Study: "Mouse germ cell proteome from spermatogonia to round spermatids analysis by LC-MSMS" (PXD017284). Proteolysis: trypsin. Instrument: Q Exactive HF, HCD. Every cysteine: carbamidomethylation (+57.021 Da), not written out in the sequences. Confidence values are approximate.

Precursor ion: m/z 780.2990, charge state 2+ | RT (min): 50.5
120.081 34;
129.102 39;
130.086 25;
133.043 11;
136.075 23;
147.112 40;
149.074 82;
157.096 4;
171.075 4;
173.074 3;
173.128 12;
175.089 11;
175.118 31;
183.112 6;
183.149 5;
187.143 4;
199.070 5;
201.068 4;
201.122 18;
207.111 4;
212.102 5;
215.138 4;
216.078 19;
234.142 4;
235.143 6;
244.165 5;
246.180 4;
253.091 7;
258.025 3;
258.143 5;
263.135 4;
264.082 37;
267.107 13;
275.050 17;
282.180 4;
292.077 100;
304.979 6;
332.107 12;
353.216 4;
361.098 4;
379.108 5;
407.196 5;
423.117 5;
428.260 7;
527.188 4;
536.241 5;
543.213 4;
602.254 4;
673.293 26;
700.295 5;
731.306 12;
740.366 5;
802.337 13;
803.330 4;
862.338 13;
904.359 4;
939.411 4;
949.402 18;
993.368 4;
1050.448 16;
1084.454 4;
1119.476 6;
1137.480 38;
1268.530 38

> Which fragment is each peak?
m/z 147.112: y1
m/z 407.196: y3
m/z 536.241: y4
m/z 673.293: y5
m/z 802.337: y6
m/z 949.402: y7
m/z 1050.448: y8
m/z 1137.480: y9
m/z 1268.530: y10
m/z 292.077: b2
m/z 423.117: b3
m/z 129.102: y1-H2O
m/z 130.086: y1-NH3
m/z 258.143: y2-H2O
m/z 1119.476: y9-H2O
m/z 264.082: a2
m/z 267.107: int(EH)
m/z 361.098: int(CMS-H2O)
m/z 379.108: int(CMS)
m/z 527.188: int(EHEM)
m/z 543.213: int(FEHE)
m/z 120.081: imm F
m/z 133.043: imm C(cam)

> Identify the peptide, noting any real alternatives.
{"MCMSTFEHEMEK": 0.99}

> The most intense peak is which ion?
The ion b2 accounts for m/z 292.077: the first 2 residues (MC), charge 1+.

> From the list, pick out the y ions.
y1, y3, y4, y5, y6, y7, y8, y9 and y10.